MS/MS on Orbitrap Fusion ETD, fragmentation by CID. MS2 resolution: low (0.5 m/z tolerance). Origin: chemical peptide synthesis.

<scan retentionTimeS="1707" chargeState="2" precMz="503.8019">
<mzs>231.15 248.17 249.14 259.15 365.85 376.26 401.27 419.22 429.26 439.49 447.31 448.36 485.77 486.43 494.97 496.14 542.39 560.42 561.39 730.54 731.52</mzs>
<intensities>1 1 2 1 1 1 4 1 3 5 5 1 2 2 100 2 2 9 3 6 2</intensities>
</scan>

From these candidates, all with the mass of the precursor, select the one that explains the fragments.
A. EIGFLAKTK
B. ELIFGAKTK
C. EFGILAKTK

Best fit: C

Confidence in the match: confident, 99%
Assigned peaks: 248.17 y(2), 249.14 a(2), 259.15 b(2)-H2O, 376.26 y(3), 439.49 y(8)(2+), 494.97 prec-H2O(2+), 560.42 y(5), 561.39 y(5) 13C, 730.54 y(7)